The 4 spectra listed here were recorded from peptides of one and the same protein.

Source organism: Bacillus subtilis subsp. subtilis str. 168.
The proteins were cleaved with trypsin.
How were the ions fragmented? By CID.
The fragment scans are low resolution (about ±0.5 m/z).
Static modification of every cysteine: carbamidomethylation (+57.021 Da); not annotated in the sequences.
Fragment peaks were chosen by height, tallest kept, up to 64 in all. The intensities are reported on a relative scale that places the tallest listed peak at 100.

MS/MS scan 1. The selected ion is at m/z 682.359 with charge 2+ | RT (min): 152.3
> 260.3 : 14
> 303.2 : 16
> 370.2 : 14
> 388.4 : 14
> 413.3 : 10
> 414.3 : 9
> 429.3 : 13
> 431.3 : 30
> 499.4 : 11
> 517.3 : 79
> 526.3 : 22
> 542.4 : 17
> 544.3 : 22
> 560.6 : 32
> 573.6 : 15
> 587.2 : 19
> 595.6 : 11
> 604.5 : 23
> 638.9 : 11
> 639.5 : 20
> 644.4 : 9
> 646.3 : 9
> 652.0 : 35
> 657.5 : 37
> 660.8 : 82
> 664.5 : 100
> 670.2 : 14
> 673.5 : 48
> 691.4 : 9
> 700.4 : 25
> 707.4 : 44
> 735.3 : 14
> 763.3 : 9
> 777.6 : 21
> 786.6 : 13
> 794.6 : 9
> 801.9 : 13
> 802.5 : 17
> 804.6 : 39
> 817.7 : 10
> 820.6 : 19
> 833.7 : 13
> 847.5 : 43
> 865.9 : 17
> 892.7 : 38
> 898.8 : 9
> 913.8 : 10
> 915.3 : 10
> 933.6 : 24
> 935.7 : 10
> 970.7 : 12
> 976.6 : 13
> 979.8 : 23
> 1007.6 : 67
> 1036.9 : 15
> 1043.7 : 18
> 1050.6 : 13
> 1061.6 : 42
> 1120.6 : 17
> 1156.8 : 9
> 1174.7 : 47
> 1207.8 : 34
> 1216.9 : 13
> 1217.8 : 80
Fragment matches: 260.3 -> y2, 388.4 -> y3, 517.3 -> y4, 664.5 -> y5, 777.6 -> y6, 892.7 -> y7, 1007.6 -> y8, 1120.6 -> y9, 1207.8 -> y10, 604.5 -> y10^2, 587.2 -> b5, 700.4 -> b6, 847.5 -> b7, 976.6 -> b8, 1217.8 -> b10, 499.4 -> y4-H2O, 673.5 -> precursor-H2O^2
Peptide matches: {"[+43.0058]-LSLDDLFEQIK": 0.90}

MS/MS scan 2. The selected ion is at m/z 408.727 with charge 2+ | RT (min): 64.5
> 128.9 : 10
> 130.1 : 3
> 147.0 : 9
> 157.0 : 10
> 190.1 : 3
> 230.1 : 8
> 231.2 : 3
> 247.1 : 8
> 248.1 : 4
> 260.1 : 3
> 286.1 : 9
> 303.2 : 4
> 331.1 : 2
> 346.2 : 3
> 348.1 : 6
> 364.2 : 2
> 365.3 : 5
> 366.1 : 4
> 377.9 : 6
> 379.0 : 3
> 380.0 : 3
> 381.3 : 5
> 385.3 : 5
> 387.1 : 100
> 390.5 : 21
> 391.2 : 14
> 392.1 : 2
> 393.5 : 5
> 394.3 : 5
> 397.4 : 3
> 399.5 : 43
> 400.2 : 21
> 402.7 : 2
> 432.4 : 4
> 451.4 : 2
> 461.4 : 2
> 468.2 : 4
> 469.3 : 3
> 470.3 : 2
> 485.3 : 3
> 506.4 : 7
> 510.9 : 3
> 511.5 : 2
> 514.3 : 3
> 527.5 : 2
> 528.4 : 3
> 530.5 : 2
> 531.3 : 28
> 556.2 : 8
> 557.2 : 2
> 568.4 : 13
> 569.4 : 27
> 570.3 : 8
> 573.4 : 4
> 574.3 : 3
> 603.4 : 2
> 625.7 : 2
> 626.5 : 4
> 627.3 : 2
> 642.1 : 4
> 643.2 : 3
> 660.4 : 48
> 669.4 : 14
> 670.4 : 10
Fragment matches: 147.0 -> y1, 303.2 -> y3, 531.3 -> y5, 660.4 -> y6, 157.0 -> b1, 286.1 -> b2, 385.3 -> b3, 670.4 -> b6, 128.9 -> a1 or y1-H2O, 399.5 -> precursor-H2O^2
Peptide matches: {"[+43.0058]-IEVEGVK": 0.90}

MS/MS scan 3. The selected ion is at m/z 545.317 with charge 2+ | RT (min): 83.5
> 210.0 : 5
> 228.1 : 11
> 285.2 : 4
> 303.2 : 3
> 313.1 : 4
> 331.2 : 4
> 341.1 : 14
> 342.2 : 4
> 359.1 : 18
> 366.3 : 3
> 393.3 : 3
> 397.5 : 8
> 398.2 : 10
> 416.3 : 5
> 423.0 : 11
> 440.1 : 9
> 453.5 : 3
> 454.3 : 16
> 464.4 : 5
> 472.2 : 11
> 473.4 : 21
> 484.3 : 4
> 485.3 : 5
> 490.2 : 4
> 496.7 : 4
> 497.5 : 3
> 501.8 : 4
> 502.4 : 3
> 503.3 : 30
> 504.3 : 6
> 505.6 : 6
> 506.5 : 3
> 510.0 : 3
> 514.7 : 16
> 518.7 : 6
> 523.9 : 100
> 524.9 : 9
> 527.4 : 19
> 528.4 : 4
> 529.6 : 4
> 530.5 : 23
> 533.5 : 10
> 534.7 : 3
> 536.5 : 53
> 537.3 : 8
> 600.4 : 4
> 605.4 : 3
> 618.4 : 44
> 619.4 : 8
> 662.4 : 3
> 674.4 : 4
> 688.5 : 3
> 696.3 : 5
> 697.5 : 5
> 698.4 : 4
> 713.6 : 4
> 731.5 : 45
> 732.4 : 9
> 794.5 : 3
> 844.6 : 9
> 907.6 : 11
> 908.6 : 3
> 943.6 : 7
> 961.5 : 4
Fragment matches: 303.2 -> y2, 416.3 -> y3, 503.3 -> y4, 618.4 -> y5, 731.5 -> y6, 366.3 -> y6^2, 844.6 -> y7, 423.0 -> y7^2, 473.4 -> y8^2, 359.1 -> b3, 674.4 -> b6, 943.6 -> b8, 285.2 -> y2-H2O, 398.2 -> y3-H2O, 485.3 -> y4-H2O, 600.4 -> y5-H2O, 228.1 -> b2-H2O, 341.1 -> b3-H2O, 454.3 -> b4-H2O, 331.2 -> a3, 472.2 -> b4 or b8^2, 536.5 -> precursor-H2O^2, 504.3 -> y4 M+1, 619.4 -> y5 M+1, 732.4 -> y6 M+1
Peptide matches: {"[+43.0058]-TTLLDSIRK": 0.90}

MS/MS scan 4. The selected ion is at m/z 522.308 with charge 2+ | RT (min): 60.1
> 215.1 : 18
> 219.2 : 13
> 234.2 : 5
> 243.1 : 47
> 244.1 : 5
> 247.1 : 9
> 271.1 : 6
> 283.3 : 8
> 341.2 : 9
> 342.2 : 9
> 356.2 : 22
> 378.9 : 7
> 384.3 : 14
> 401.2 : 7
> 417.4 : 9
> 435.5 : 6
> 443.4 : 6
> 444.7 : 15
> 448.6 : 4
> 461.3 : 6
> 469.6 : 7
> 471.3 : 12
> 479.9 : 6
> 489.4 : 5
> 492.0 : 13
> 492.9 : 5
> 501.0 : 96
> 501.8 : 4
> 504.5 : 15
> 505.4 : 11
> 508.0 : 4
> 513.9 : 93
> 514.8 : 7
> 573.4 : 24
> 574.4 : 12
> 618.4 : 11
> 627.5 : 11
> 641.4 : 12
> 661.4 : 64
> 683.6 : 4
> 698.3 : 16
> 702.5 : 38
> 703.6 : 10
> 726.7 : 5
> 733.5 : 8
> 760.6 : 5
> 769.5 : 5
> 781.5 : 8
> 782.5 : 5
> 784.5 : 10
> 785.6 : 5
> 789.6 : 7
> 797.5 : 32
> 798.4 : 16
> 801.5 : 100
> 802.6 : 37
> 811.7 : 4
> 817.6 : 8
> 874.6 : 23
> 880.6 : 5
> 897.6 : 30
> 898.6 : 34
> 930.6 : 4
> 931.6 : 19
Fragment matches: 417.4 -> y3, 573.4 -> y5, 702.5 -> y6, 801.5 -> y7, 930.6 -> y8, 243.1 -> b2, 342.2 -> b3, 471.3 -> b4, 627.5 -> b6, 897.6 -> b8, 784.5 -> y7-NH3, 781.5 -> b7-NH3, 880.6 -> b8-NH3, 215.1 -> a2, 443.4 -> a4, 703.6 -> y6 M+1, 782.5 -> b7-NH3 M+1, 785.6 -> y7-NH3 M+1, 802.6 -> y7 M+1
Peptide matches: {"IEVEGVK[+43.0058]VK": 0.90}

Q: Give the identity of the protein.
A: Translation initiation factor IF-2 (infB, P17889).

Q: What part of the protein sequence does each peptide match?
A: TTLLDSIRK (233-241), LSLDDLFEQIK (500-510), IEVEGVK (539-545), IEVEGVKVK (539-547).

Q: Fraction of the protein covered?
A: They account for 29 of the protein's 716 residues (4%).